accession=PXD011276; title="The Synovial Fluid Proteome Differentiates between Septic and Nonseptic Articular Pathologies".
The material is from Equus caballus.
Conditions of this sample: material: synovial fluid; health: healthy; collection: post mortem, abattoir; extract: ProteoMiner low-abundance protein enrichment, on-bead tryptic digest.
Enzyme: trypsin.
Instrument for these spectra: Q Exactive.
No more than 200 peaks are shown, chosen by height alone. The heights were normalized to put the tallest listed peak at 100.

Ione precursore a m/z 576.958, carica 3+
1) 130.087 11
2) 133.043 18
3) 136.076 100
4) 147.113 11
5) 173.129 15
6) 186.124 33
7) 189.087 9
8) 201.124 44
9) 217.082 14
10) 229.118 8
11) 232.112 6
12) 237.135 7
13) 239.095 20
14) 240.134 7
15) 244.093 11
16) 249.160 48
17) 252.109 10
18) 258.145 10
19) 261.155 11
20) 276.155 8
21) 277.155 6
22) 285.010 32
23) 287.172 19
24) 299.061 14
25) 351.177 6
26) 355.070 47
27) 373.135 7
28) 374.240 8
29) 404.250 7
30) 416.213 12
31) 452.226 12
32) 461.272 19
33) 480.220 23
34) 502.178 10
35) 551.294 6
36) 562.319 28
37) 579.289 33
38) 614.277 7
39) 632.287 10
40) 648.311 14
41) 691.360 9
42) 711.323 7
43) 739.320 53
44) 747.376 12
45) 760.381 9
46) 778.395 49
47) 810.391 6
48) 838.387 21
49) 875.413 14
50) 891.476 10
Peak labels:
m/z 130.087: y1-17
m/z 133.043: immonium C(cam)
m/z 147.113: y1
m/z 201.124: a2
m/z 229.118: b2
m/z 258.145: y2-18
m/z 276.155: y2
m/z 287.172: TGK internal
m/z 351.177: NHV internal
m/z 404.250: y3
m/z 416.213: ETGK internal
m/z 452.226: a4
m/z 461.272: y4
m/z 480.220: b4
m/z 551.294: a5
m/z 562.319: y5
m/z 579.289: b5
m/z 691.360: y6
m/z 711.323: a6
m/z 739.320: b6
m/z 760.381: y7-18
m/z 778.395: y7
m/z 810.391: a7
m/z 838.387: b7
m/z 891.476: y8
Peptide candidates: {"DLNHVC(+57.02)VISETGKEK": 0.99}
PTMs: carbamidomethylation on C6; Calculated monoisotopic mass: 1727.8512 Da; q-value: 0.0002; Observed mass: 1727.852 Da